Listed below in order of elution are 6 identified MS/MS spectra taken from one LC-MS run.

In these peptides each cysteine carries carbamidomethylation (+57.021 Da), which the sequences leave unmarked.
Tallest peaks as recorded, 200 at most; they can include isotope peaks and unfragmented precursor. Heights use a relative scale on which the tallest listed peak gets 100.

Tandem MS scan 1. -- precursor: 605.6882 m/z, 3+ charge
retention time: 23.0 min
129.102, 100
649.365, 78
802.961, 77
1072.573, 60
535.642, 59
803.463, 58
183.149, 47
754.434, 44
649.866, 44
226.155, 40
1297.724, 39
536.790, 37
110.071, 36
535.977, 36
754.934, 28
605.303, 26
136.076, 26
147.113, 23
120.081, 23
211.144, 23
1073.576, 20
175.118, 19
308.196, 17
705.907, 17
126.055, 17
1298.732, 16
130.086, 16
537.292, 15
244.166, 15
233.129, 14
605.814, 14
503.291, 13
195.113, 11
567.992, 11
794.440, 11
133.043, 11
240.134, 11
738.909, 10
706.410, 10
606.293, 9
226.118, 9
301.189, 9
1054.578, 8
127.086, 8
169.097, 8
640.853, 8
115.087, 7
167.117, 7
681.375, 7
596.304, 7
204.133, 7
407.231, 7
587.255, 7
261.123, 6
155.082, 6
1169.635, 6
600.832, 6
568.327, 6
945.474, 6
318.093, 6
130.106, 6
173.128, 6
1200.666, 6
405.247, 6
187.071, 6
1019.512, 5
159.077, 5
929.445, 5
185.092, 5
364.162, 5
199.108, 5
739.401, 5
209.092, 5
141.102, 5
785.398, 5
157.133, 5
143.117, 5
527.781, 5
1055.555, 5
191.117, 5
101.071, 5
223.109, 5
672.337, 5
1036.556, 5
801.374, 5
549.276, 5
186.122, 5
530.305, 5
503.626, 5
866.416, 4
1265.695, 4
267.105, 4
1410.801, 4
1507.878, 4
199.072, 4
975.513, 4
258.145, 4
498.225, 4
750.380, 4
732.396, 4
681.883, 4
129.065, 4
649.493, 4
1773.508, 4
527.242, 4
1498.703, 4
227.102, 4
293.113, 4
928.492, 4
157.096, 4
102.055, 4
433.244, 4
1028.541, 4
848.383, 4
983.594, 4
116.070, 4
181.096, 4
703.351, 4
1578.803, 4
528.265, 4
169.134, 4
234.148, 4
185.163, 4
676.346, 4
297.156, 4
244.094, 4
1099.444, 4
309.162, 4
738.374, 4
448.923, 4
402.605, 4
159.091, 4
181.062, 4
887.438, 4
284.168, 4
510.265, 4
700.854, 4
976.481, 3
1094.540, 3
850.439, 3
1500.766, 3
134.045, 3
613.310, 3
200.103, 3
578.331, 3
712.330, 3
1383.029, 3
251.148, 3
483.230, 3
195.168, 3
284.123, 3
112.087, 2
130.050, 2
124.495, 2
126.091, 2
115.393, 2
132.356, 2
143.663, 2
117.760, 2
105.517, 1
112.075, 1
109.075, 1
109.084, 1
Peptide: IPPPLPKPASRTASTGPK
Match confidence: firm
Chemical formula: C82H139N23O23
Peaks accounted for: [(112.087, "R-NH3 immonium"), (127.086, "internal-GP-CO"), (129.102, "y1-H2O"), (130.086, "y1-NH3"), (130.106, "y1-H2O isotope"), (141.102, "internal-PA-CO"), (147.113, "y1"), (155.082, "internal-GP"), (159.077, "internal-AS"), (167.117, "internal-PP-CO"), (169.097, "internal-PA"), (183.149, "a2"), (195.113, "internal-PP"), (211.144, "b2"), (226.155, "y2-H2O"), (244.166, "y2"), (301.189, "y3"), (308.196, "b3"), (405.247, "b4"), (503.291, "y15^3+"), (503.626, "y15^3+ isotope"), (527.781, "y11-H2O^2+"), (535.642, "y16^3+"), (535.977, "y16^3+ isotope"), (536.790, "y11^2+"), (537.292, "y11^2+ isotope"), (567.992, "y17^3+"), (568.327, "y17^3+ isotope"), (600.832, "y12^2+"), (640.853, "y13-NH3^2+"), (649.365, "y13^2+"), (649.866, "y13^2+ isotope"), (705.907, "y14^2+"), (706.410, "y14^2+ isotope"), (754.434, "y15^2+"), (754.934, "y15^2+ isotope"), (794.440, "y16-NH3^2+"), (802.961, "y16^2+"), (803.463, "y16^2+ isotope"), (975.513, "y10"), (1055.555, "y11-NH3"), (1072.573, "y11"), (1073.576, "y11 isotope"), (1200.666, "y12"), (1297.724, "y13"), (1298.732, "y13 isotope"), (1410.801, "y14"), (1507.878, "y15")]

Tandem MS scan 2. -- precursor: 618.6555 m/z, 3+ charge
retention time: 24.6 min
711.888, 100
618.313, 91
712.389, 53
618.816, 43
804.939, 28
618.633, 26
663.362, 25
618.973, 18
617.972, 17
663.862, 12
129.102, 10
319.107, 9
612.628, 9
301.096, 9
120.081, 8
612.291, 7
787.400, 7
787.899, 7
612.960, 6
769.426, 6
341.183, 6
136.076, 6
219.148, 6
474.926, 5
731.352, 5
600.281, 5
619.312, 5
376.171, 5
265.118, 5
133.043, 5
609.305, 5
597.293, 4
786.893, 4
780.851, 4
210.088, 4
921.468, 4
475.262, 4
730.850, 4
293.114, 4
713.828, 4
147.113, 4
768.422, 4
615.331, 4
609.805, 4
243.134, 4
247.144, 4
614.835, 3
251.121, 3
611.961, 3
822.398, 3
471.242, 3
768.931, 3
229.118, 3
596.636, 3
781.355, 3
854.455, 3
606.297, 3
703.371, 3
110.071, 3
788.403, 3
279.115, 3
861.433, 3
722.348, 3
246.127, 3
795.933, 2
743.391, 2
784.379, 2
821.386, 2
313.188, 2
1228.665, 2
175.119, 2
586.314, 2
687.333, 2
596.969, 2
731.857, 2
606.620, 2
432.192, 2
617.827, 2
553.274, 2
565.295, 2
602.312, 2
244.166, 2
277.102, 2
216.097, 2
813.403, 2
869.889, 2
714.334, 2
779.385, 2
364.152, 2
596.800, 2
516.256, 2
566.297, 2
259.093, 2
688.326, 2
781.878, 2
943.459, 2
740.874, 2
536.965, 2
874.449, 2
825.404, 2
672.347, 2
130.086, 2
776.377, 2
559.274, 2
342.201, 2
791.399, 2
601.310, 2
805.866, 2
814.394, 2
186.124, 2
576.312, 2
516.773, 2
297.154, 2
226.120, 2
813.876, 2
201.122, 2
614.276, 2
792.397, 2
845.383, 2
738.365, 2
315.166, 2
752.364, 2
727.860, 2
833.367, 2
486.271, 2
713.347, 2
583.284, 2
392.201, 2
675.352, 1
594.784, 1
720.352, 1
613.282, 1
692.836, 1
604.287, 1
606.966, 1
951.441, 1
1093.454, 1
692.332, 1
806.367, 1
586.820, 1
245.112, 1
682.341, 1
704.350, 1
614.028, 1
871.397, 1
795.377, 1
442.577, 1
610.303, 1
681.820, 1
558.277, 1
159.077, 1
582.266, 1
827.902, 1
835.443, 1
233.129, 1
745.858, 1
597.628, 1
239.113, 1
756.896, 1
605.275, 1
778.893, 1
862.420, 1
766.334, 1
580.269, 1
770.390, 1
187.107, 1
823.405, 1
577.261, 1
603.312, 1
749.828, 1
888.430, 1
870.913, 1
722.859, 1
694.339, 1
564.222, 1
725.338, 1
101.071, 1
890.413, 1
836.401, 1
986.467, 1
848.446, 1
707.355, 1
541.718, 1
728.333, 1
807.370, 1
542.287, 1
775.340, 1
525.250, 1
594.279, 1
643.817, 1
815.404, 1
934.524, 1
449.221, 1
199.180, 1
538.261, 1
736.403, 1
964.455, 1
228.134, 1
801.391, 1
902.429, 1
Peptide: ASCLPPPVGPSSTQTAKR
Match confidence: good
Chemical formula: C78H132N24O26S
Peaks accounted for: [(101.071, "Q immonium"), (133.043, "C(cam) immonium"), (159.077, "b2"), (175.119, "y1"), (301.096, "b3-H2O"), (319.107, "b3"), (341.183, "internal-VGPS"), (432.192, "b4"), (516.773, "y10^2+"), (614.835, "y12^2+"), (663.362, "y13^2+"), (663.862, "y13^2+ isotope"), (703.371, "y14-NH3^2+"), (711.888, "y14^2+"), (712.389, "y14^2+ isotope"), (848.446, "y16^2+"), (861.433, "b9-H2O"), (1228.665, "y12")]

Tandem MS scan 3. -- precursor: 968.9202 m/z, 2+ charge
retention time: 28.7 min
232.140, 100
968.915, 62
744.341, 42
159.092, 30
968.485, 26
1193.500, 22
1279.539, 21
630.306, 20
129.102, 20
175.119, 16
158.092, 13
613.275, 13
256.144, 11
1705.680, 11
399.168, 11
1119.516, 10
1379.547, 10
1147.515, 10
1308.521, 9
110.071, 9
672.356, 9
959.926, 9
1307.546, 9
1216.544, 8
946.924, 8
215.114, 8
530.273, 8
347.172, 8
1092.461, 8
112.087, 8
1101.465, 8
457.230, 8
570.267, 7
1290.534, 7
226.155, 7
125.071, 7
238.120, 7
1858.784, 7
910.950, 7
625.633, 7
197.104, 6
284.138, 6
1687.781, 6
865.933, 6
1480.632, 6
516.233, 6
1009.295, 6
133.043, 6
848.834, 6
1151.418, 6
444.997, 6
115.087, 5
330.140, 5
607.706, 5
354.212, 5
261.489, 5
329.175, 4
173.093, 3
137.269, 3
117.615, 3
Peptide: GGWRTADTGSSACPWDGR
Match confidence: firm
Chemical formula: C80H117N27O28S
Peaks accounted for: [(112.087, "R-NH3 immonium"), (133.043, "C(cam) immonium"), (158.092, "y1-NH3"), (159.092, "W immonium"), (173.093, "internal-TA"), (175.119, "y1"), (215.114, "y2-NH3"), (232.140, "y2"), (256.144, "internal-PW-CO"), (284.138, "internal-PW"), (330.140, "y3-NH3"), (347.172, "y3"), (399.168, "internal-PWD"), (457.230, "b4"), (613.275, "y5-NH3"), (630.306, "y5"), (744.341, "b7"), (959.926, "parent-H2O^2+"), (968.915, "parent^2+"), (1092.461, "y10"), (1119.516, "a12"), (1147.515, "b12"), (1193.500, "y11"), (1290.534, "b13-NH3"), (1307.546, "b13"), (1308.521, "y12"), (1379.547, "y13"), (1480.632, "y14"), (1705.680, "b16")]

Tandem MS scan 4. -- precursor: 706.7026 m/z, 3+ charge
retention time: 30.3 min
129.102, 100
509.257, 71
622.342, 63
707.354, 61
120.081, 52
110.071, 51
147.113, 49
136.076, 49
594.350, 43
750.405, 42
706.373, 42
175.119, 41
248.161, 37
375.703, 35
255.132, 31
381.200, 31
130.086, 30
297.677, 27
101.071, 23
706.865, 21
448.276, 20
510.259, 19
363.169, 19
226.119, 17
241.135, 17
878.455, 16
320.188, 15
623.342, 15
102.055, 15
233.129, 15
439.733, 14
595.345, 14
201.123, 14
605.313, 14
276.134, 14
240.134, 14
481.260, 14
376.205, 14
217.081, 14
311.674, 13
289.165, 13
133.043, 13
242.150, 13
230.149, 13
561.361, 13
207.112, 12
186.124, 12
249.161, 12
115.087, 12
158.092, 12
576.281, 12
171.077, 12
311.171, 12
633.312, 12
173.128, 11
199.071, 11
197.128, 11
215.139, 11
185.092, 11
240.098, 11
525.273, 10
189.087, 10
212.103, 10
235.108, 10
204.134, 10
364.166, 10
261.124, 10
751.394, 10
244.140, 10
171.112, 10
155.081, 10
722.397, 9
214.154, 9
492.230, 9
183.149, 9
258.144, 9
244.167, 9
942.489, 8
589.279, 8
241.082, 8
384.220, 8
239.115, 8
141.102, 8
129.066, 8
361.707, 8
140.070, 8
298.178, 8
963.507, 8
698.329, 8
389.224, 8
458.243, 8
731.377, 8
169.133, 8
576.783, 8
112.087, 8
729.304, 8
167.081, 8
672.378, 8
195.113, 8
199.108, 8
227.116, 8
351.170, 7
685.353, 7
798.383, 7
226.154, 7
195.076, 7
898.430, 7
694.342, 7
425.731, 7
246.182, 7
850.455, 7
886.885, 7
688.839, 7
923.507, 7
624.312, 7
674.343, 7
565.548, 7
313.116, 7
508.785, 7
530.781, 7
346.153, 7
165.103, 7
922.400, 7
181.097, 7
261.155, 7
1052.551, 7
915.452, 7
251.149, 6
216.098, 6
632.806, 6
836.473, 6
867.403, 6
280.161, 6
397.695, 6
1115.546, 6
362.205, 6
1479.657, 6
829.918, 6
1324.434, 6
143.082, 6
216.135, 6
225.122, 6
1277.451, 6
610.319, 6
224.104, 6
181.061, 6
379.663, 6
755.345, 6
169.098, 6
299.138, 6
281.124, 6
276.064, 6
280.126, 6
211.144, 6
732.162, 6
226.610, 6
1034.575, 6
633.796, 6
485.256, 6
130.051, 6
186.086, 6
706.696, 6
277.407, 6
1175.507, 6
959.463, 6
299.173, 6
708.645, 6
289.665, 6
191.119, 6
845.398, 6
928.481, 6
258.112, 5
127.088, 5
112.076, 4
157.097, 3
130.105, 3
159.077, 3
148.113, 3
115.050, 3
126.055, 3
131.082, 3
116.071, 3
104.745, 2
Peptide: SRHQIQQTSESFQLSITK
Match confidence: firm
Chemical formula: C90H148N28O31
Peaks accounted for: [(101.071, "Q immonium"), (102.055, "E immonium"), (110.071, "H immonium"), (112.087, "R-NH3 immonium"), (116.071, "y2-NH3^2+"), (120.081, "F immonium"), (129.102, "y1-H2O"), (130.086, "y1-NH3"), (130.105, "y1-H2O isotope"), (147.113, "y1"), (227.116, "b2-NH3"), (230.149, "y2-H2O"), (244.140, "b2"), (248.161, "y2"), (249.161, "y2 isotope"), (255.132, "b4^2+"), (311.674, "b5^2+"), (375.703, "b6^2+"), (376.205, "b6^2+ isotope"), (381.200, "b3"), (439.733, "b7^2+"), (448.276, "y4"), (481.260, "a4"), (492.230, "b4-NH3"), (509.257, "b4"), (510.259, "b4 isotope"), (561.361, "y5"), (594.350, "a5"), (605.313, "b5-NH3"), (622.342, "b5"), (623.342, "b5 isotope"), (632.806, "b11-H2O^2+"), (750.405, "b6"), (878.455, "b7")]

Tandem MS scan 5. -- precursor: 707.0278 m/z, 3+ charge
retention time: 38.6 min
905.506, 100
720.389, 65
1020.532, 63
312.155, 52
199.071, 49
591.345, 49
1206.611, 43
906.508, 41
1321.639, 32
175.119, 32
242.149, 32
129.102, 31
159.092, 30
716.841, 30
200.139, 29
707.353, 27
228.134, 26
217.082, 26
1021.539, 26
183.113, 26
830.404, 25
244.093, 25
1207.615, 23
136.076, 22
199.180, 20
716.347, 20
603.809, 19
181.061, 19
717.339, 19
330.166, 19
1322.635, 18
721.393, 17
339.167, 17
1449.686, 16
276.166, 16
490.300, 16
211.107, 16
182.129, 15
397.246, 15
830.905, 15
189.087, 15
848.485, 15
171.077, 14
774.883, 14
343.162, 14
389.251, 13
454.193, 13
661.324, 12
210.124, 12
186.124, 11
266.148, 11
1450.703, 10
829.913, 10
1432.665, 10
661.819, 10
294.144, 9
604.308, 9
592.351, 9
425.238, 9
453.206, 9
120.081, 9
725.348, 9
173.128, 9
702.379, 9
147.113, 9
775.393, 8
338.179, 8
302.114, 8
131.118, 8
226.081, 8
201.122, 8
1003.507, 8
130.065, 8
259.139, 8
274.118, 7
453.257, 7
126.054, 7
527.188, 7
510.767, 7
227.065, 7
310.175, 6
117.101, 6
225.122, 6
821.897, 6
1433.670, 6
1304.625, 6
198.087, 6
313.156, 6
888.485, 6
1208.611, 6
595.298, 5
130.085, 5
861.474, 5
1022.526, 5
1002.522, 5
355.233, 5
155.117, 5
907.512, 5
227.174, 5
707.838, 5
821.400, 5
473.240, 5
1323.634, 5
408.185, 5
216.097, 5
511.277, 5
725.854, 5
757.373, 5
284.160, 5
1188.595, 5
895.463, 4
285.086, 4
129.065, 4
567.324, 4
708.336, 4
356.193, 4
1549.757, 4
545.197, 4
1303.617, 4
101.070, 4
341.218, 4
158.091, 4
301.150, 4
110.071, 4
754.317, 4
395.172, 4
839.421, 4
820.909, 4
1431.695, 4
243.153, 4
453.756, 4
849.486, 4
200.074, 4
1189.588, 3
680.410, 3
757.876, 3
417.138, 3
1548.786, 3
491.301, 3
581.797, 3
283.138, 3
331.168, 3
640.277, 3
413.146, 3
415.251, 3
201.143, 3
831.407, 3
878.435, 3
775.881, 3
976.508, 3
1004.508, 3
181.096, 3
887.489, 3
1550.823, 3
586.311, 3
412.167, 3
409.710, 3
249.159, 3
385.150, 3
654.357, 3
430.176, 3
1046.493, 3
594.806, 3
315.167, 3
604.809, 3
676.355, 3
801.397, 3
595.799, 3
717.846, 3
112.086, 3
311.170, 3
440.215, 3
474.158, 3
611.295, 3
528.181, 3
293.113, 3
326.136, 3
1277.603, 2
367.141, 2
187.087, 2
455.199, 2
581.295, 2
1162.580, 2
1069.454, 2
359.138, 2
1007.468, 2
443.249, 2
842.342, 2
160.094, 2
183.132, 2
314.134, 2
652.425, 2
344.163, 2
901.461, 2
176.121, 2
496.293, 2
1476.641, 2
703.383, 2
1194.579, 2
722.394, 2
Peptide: ESLIQVQDWDGKETTITR
Match confidence: firm
Chemical formula: C91H147N25O33
Peaks accounted for: [(101.070, "Q immonium"), (112.086, "R-NH3 immonium"), (158.091, "y1-NH3"), (159.092, "W immonium"), (160.094, "W immonium isotope"), (173.128, "internal-SL-CO"), (175.119, "y1"), (176.121, "y1 isotope"), (183.113, "internal-SL-H2O"), (186.124, "y3-H2O^2+"), (189.087, "a2"), (199.071, "b2-H2O"), (199.180, "internal-LI-CO"), (200.074, "b2-H2O isotope"), (200.139, "internal-QV-CO"), (201.122, "internal-SL"), (201.143, "internal-QV-CO isotope"), (216.097, "internal-QD-CO"), (217.082, "b2"), (227.174, "internal-LI"), (228.134, "internal-QV"), (242.149, "internal-IQ"), (243.153, "internal-IQ isotope"), (244.093, "internal-QD"), (259.139, "y2-NH3"), (274.118, "internal-DW-CO"), (276.166, "y2"), (301.150, "internal-DGK"), (302.114, "internal-DW"), (312.155, "b3-H2O"), (313.156, "b3-H2O isotope"), (315.167, "internal-GKE"), (330.166, "b3"), (331.168, "b3 isotope"), (341.218, "internal-IQV"), (343.162, "internal-VQD"), (344.163, "internal-VQD isotope"), (355.233, "internal-LIQ"), (356.193, "internal-QVQ"), (359.138, "internal-WDG"), (389.251, "y3"), (417.138, "internal-DWD"), (425.238, "b4-H2O"), (430.176, "internal-QDW"), (443.249, "b4"), (453.257, "y8^2+"), (453.756, "y8^2+ isotope"), (474.158, "internal-DWDG"), (490.300, "y4"), (491.301, "y4 isotope"), (510.767, "y9^2+"), (545.197, "internal-QDWD"), (591.345, "y5"), (592.351, "y5 isotope"), (594.806, "y10-H2O^2+"), (595.298, "y10-NH3^2+"), (595.799, "y10-NH3^2+ isotope"), (603.809, "y10^2+"), (604.308, "y10^2+ isotope"), (604.809, "y10^2+ 2nd isotope"), (661.324, "y11^2+"), (702.379, "y6-H2O"), (703.383, "y6-H2O isotope"), (716.347, "y12-H2O^2+"), (716.841, "y12-NH3^2+"), (717.339, "y12-NH3^2+ isotope"), (717.846, "y12-NH3^2+ 2nd isotope"), (720.389, "y6"), (721.393, "y6 isotope"), (722.394, "y6 2nd isotope"), (725.348, "y12^2+"), (725.854, "y12^2+ isotope"), (774.883, "y13^2+"), (829.913, "y14-H2O^2+"), (830.404, "y14-NH3^2+"), (830.905, "y14-NH3^2+ isotope"), (831.407, "y14-NH3^2+ 2nd isotope"), (848.485, "y7"), (849.486, "y7 isotope"), (887.489, "y8-H2O"), (888.485, "y8-NH3"), (895.463, "y15^2+"), (905.506, "y8"), (906.508, "y8 isotope"), (907.512, "y8 2nd isotope"), (1002.522, "y9-H2O"), (1003.507, "y9-NH3"), (1004.508, "y9-NH3 isotope"), (1020.532, "y9"), (1021.539, "y9 isotope"), (1188.595, "y10-H2O"), (1189.588, "y10-H2O isotope"), (1206.611, "y10"), (1207.615, "y10 isotope"), (1208.611, "y10 2nd isotope"), (1303.617, "y11-H2O"), (1304.625, "y11-NH3"), (1321.639, "y11"), (1322.635, "y11 isotope"), (1323.634, "y11 2nd isotope"), (1431.695, "y12-H2O"), (1432.665, "y12-NH3"), (1433.670, "y12-NH3 isotope"), (1449.686, "y12")]

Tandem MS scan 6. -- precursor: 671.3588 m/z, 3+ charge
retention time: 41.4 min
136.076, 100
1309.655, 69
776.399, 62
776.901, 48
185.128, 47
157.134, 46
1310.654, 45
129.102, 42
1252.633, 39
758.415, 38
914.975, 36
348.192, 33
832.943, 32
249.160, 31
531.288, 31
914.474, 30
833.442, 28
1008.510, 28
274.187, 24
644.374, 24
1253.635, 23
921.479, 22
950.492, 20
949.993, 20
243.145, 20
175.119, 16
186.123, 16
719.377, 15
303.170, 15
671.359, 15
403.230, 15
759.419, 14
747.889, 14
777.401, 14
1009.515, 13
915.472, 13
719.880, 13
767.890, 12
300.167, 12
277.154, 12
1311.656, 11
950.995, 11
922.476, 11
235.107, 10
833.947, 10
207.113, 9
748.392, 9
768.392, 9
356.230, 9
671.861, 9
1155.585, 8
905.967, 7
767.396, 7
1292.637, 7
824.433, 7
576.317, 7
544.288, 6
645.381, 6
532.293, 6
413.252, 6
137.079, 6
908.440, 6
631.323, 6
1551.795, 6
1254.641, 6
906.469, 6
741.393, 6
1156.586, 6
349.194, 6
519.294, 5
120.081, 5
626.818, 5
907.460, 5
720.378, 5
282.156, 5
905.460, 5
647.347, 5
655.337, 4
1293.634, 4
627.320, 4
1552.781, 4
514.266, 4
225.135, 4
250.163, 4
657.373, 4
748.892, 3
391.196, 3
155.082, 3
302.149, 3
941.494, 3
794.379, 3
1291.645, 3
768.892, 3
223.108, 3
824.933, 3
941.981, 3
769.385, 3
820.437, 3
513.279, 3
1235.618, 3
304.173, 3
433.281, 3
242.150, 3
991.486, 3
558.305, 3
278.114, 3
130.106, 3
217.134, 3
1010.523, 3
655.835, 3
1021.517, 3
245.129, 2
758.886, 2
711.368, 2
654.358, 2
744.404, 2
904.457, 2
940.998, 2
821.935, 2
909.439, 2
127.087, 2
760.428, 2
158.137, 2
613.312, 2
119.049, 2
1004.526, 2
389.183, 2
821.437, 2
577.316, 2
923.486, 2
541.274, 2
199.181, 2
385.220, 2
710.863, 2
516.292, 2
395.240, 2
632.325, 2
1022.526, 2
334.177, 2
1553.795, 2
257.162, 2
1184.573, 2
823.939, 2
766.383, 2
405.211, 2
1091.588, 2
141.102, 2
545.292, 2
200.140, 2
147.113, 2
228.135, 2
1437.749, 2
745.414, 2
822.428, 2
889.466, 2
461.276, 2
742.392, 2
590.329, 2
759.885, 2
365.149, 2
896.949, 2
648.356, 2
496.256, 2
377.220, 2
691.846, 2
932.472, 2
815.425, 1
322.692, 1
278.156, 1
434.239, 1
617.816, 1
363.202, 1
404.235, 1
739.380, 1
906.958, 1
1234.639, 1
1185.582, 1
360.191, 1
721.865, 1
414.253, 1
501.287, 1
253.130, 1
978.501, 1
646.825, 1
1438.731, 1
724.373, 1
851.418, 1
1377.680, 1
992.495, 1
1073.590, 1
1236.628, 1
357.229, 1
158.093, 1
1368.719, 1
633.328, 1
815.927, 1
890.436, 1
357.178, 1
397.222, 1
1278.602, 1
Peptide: IAYLGGKGPFSYNLQEVR
Match confidence: firm
Chemical formula: C93H142N24O26
Peaks accounted for: [(120.081, "F immonium"), (127.087, "internal-GP-CO"), (136.076, "Y immonium"), (137.079, "Y immonium isotope"), (155.082, "internal-GP"), (157.134, "a2"), (158.093, "y1-NH3"), (158.137, "a2 isotope"), (175.119, "y1"), (185.128, "b2"), (186.123, "internal-GK"), (200.140, "internal-NL-CO"), (207.113, "internal-AY-CO"), (217.134, "internal-PF-CO"), (228.135, "internal-NL"), (235.107, "internal-AY"), (242.150, "internal-LQ"), (243.145, "internal-GGK"), (245.129, "internal-PF"), (249.160, "internal-YL-CO"), (250.163, "internal-YL-CO isotope"), (257.162, "y2-NH3"), (274.187, "y2"), (277.154, "internal-YL"), (278.114, "internal-YN"), (278.156, "internal-YL isotope"), (300.167, "internal-GGKG"), (302.149, "internal-GPF"), (322.692, "y5^2+"), (334.177, "internal-YLG"), (348.192, "b3"), (349.194, "b3 isotope"), (356.230, "internal-LGGK"), (357.178, "internal-QEV"), (365.149, "internal-SYN"), (385.220, "y3-H2O"), (389.183, "internal-GPFS"), (391.196, "internal-YNL"), (403.230, "y3"), (404.235, "y3 isotope"), (405.211, "internal-AYLG"), (433.281, "a4"), (461.276, "b4"), (513.279, "y4-H2O"), (514.266, "y4-NH3"), (531.288, "y4"), (532.293, "y4 isotope"), (617.816, "y10-H2O^2+"), (626.818, "y10^2+"), (627.320, "y10^2+ isotope"), (644.374, "y5"), (645.381, "y5 isotope"), (655.337, "y11^2+"), (655.835, "y11^2+ isotope"), (671.359, "parent^3+"), (710.863, "y12-NH3^2+"), (711.368, "y12-NH3^2+ isotope"), (719.377, "y12^2+"), (719.880, "y12^2+ isotope"), (720.378, "y12^2+ 2nd isotope"), (739.380, "y13-NH3^2+"), (741.393, "b14^2+"), (747.889, "y13^2+"), (748.392, "y13^2+ isotope"), (748.892, "y13^2+ 2nd isotope"), (758.415, "y6"), (759.419, "y6 isotope"), (760.428, "y6 2nd isotope"), (767.396, "y14-H2O^2+"), (767.890, "y14-NH3^2+"), (768.392, "y14-NH3^2+ isotope"), (768.892, "y14-NH3^2+ 2nd isotope"), (776.399, "y14^2+"), (776.901, "y14^2+ isotope"), (777.401, "y14^2+ 2nd isotope"), (823.939, "y15-H2O^2+"), (824.433, "y15-NH3^2+"), (824.933, "y15-NH3^2+ isotope"), (832.943, "y15^2+"), (833.442, "y15^2+ isotope"), (833.947, "y15^2+ 2nd isotope"), (904.457, "y7-NH3"), (905.460, "y16-H2O^2+"), (905.967, "y16-NH3^2+"), (906.469, "y16-NH3^2+ isotope"), (914.474, "y16^2+"), (914.975, "y16^2+ isotope"), (915.472, "y16^2+ 2nd isotope"), (921.479, "y7"), (922.476, "y7 isotope"), (923.486, "y7 2nd isotope"), (949.993, "y17^2+"), (950.492, "y17^2+ isotope"), (950.995, "y17^2+ 2nd isotope"), (991.486, "y8-NH3"), (992.495, "y8-NH3 isotope"), (1008.510, "y8"), (1009.515, "y8 isotope"), (1010.523, "y8 2nd isotope"), (1091.588, "b11"), (1155.585, "y9"), (1156.586, "y9 isotope"), (1252.633, "y10"), (1253.635, "y10 isotope"), (1254.641, "y10 2nd isotope"), (1291.645, "y11-H2O"), (1292.637, "y11-NH3"), (1293.634, "y11-NH3 isotope"), (1309.655, "y11"), (1310.654, "y11 isotope"), (1311.656, "y11 2nd isotope"), (1437.749, "y12"), (1551.795, "y14")]

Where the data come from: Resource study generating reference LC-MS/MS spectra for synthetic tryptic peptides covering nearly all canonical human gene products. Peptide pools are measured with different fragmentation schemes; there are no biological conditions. Sample details: run type: standard. Acquired with HCD fragmentation. Source: synthetic peptides.